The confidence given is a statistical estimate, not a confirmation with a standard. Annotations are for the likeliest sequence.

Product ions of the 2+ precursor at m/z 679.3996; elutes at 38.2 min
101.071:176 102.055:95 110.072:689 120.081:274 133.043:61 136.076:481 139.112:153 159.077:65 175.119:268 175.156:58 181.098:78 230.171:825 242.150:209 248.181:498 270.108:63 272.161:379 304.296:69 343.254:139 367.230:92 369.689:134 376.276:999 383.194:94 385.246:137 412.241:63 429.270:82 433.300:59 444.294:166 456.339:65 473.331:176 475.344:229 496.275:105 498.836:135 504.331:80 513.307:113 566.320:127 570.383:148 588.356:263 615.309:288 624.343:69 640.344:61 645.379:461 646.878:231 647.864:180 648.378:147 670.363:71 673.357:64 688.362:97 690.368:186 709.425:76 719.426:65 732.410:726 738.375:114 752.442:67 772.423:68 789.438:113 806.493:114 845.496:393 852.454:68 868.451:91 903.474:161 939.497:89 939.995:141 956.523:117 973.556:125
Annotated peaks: y1 +K[+229.1629] (376.276) | y3 +PD (588.356) | y4 +G (645.379) | y5 +S (732.410) | y6 +L (845.496) | y7 +Q (973.556) | b2 +TG (159.077) | b3 +L (272.161) | b4 +L (385.246) | b5 +Q (513.307) | y7-NH3 (956.523) | b5-NH3 (496.275) | GPD internal (270.108) | immonium Q (101.071) | tag ion (230.171)
Likeliest peptide: TGLLQLSGPDK[+229.1629] 99%
Modifications: a TMT 6/10/11-plex tag on K11
Precursor error: +2.3 ppm
Explained intensity: 40%
Protein's organism: Rattus norvegicus
Neutral mass: 1356.785 Da

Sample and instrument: Sample source (organism): Rattus norvegicus. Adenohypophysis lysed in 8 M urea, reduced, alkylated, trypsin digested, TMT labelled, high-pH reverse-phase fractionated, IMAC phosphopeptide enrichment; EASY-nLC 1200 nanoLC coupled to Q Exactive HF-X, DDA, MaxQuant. The sample: material: adenohypophysis; multiplexed conditions: negative control and GnRH (gonadorelin) treated. Proteins were digested with trypsin. Fragmentation was done with HCD.